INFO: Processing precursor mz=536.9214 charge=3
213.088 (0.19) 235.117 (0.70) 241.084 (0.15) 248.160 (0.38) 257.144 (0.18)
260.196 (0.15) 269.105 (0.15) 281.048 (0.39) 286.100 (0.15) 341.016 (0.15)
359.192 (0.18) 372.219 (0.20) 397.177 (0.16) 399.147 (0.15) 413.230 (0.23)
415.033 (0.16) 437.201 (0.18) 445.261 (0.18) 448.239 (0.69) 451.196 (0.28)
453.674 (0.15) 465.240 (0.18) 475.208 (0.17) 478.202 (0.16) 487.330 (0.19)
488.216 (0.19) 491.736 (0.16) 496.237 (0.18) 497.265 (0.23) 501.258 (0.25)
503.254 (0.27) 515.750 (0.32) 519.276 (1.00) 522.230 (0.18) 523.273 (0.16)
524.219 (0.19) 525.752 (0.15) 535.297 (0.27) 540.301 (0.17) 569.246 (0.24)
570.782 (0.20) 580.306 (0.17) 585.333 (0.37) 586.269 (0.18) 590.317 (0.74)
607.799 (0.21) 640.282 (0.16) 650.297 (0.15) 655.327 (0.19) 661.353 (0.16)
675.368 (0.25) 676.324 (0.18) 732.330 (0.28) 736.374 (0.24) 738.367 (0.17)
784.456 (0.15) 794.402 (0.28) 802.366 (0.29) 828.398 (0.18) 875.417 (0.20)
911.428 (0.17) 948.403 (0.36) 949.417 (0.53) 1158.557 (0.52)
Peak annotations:
ion	m/z
y2	248.160
y4	448.239
y5	519.276
y6	590.317
y7	661.353
y12	1158.557
b4	451.196
b9	948.403
y3-18	359.192
y5-18	501.258
y9-18(2+)	437.201
y12-18(2+)	570.782
Rank 1: SEPHPIGDDAAAAETK, 90%
Mods: none
Calculated mass: 1607.7427 Da
Error: -0.2 ppm
Intensity explained: 31%
Taxon: Arabidopsis thaliana
Order not fixed by the main ion series: S1-H4, P5-D9, A13-E14, T15-K16

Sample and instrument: The material is from Arabidopsis thaliana. The sample: extract: IgG bead affinity purification, in-gel tryptic digest. The digestion used trypsin. Acquisition instrument: maXis.